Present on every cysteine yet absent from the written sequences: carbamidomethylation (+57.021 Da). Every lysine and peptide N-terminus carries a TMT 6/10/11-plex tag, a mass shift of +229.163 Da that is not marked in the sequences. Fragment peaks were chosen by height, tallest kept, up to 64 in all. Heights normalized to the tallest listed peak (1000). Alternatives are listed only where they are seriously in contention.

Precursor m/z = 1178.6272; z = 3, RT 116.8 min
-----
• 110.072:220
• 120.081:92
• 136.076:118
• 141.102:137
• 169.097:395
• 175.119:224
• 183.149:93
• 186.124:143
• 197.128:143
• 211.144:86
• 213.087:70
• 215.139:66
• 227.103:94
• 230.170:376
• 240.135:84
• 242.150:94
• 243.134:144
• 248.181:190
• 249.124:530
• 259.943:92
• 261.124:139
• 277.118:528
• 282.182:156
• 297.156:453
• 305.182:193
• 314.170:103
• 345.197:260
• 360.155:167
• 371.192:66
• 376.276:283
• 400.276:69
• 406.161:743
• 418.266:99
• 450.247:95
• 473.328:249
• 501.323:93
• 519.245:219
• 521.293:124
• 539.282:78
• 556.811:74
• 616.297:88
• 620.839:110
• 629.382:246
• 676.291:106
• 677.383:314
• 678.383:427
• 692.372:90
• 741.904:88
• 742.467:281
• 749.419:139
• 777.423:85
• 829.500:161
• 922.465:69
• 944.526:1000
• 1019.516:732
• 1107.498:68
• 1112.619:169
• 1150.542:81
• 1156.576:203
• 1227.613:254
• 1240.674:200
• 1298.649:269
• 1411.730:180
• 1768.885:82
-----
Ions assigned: 175.119 -> y1 +R, 450.247 -> y3 +QF, 692.372 -> y5 +LE, 922.465 -> y7 +TE, 1019.516 -> y8 +P, 1156.576 -> y9 +H, 1227.613 -> y10 +A, 1298.649 -> y11 +A, 1411.730 -> y12 +L, 1768.885 -> y15 +DEL, 400.276 -> b2 +GL, 501.323 -> b3 +T, 629.382 -> b4 +Q, 742.467 -> b5 +I, 829.500 -> b6 +S, 944.526 -> b7 +D, 1112.619 -> b9 +PA, 1240.674 -> b10 +Q, 473.328 -> a3, 297.156 -> internal PAQ, 314.170 -> internal IEA, 371.192 -> internal QIE, 539.282 -> internal PAQIE, 110.072 -> imm. H, 120.081 -> imm. F, 230.170 -> intact tag
Call: GLTQISDPAQIEALVDELLAAHPTELEQFR, probability 0.99
Mods: only the fixed ones
Formula: C154[13C]4H254N39[15N]O51
Precursor error: -0.5 ppm
Share of listed intensity explained: 46%
Bond coverage: 18 of 29
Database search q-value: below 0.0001
Precursor neutral mass: 3532.860 Da

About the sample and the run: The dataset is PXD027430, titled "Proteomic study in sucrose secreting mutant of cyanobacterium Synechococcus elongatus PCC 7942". Source organism: Synechococcus elongatus PCC 7942 = FACHB-805. Sample details: strain: PCC 7942. Proteins were digested with trypsin. Instrument | Q Exactive HF.